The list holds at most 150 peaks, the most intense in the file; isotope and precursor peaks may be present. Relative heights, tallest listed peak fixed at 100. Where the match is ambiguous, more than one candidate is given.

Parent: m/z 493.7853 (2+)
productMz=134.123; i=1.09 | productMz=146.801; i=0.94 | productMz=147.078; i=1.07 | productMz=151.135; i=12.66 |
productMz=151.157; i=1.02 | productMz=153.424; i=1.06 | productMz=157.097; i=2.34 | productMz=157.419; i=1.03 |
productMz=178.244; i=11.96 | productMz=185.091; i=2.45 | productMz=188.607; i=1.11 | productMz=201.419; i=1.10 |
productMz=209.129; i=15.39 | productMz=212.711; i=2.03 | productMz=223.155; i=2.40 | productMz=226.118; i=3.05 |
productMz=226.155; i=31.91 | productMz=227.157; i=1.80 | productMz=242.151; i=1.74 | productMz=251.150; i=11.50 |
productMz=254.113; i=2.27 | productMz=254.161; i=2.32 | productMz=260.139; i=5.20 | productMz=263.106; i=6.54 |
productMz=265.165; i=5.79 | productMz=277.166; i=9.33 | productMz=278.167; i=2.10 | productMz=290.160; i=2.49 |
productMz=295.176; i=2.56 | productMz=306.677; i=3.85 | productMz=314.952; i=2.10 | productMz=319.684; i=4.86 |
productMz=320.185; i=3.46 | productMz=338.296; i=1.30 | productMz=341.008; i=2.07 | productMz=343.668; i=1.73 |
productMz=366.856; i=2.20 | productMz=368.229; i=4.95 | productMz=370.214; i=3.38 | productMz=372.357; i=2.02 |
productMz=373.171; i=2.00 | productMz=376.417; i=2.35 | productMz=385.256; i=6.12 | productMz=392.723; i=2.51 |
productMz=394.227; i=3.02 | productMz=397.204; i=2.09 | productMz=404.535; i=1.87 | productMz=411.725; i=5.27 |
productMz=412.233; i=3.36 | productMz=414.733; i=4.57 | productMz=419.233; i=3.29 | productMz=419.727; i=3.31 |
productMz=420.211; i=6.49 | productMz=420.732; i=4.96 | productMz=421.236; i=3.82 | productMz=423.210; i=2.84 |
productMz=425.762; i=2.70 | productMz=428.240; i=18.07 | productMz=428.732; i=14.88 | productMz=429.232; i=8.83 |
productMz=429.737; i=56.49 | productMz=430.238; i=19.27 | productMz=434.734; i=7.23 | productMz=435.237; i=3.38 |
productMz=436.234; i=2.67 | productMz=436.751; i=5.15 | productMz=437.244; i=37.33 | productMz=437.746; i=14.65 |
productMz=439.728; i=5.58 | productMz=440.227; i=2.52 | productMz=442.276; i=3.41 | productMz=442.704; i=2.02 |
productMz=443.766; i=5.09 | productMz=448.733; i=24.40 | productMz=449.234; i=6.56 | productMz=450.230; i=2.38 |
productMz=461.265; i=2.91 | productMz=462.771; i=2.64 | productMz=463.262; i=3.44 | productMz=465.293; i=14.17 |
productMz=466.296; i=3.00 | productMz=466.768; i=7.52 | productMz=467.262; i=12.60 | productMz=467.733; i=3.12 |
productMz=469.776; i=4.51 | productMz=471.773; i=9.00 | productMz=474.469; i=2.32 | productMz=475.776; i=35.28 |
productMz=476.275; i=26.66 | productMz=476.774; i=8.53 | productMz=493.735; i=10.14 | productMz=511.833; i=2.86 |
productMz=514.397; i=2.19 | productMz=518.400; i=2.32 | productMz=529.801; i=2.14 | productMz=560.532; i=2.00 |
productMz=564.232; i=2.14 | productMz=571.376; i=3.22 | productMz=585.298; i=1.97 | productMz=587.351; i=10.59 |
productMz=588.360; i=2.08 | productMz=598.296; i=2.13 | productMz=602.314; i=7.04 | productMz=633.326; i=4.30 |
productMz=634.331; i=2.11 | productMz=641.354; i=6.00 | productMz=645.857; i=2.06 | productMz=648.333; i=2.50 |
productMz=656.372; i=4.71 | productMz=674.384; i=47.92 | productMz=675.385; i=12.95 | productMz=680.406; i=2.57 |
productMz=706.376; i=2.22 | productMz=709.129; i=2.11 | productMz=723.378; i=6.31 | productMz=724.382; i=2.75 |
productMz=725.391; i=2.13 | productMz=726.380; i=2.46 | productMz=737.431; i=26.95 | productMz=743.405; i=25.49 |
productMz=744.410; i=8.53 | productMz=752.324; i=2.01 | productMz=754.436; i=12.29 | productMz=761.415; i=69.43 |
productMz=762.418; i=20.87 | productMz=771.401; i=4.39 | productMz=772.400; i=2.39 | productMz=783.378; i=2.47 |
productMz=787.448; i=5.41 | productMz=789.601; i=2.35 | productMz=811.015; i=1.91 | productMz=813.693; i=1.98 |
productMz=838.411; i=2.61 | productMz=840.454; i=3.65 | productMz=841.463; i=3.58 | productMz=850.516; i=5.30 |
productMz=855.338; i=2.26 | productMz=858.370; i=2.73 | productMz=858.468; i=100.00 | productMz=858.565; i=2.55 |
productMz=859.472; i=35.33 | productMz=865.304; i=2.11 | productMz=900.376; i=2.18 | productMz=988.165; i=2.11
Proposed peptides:
  KPSSTTPRL | 99%
Chemical formula: C42H75N13O14; Calculated mass: 985.5556 Da; Error: +0.4 ppm; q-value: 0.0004; Species: Homo sapiens; Precursor neutral mass: 985.556 Da; Residues the ladder does not order: P7-R8
Peaks accounted for:
y(3) 385.256
y(5) 587.351
y(6) 674.384
y(7) 761.415
y(8) 858.468
y(8)^2+ 429.737
b(2) 226.155
b(6) 602.314
b(8)^2+ 428.240
y(3)-NH3 368.229
y(6)-H2O 656.372
y(7)-H2O 743.405
y(8)-H2O 840.454
y(8)-H2O^2+ 420.732
b(2)-NH3 209.129
b(3)-H2O 295.176
b(8)-H2O^2+ 419.233
b(8)-NH3^2+ 419.727
internal PS-CO 157.097
internal PS 185.091
internal PR 254.161
internal PSST 373.171
b(2) isotope 227.157
y(8)-H2O^2+ isotope 421.236
y(8)^2+ isotope 430.238
y(6) isotope 675.385
y(7)-H2O isotope 744.410
y(7) isotope 762.418
y(8)-H2O isotope 841.463
y(8) isotope 859.472

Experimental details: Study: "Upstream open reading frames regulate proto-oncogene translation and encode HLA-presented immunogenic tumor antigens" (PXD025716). In terms of species, the sample is from Homo sapiens. Recorded for this sample: material: CD34-enriched hematopoietic progenitor cells from mobilized blood; clinical group: benign (no hematological malignancy); extract: HLA class I peptides (W6/32 immunoaffinity); method: nano-LC-MS/MS, Orbitrap Fusion Lumos, CID, positive. No protease was added before measurement. Tandem mass spectra were obtained by CID.